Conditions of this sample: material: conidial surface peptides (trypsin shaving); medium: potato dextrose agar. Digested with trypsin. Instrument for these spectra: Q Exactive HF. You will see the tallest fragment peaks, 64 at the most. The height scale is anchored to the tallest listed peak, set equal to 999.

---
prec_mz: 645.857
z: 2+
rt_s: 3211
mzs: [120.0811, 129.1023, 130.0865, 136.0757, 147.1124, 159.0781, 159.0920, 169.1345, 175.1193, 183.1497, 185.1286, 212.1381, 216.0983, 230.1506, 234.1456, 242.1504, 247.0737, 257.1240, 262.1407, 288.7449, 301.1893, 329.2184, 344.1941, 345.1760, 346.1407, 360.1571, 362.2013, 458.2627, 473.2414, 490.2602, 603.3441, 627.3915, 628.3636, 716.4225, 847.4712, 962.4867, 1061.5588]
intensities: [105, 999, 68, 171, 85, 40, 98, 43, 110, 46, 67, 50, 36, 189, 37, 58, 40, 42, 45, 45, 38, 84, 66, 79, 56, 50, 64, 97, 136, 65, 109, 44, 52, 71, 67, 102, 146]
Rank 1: TKVDMLLQQSK
How sure: 99%
Other candidates: none close
Modified residues: none | Share of listed intensity explained: 68% | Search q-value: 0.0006 | Measured neutral mass: 1289.699 Da
Fragment annotation: 129.1023 [y_1-H2O], 130.0865 [y_1-NH3], 147.1124 [y_1], 212.1381 [b_2-H2O], 230.1506 [b_2], 234.1456 [y_2], 329.2184 [b_3], 344.1941 [y_3-H2O], 345.1760 [y_3-NH3], 346.1407 [int VDM], 360.1571 [int DML], 362.2013 [y_3], 473.2414 [y_4-NH3], 490.2602 [y_4], 603.3441 [y_5], 716.4225 [y_6], 847.4712 [y_7], 962.4867 [y_8], 1061.5588 [y_9]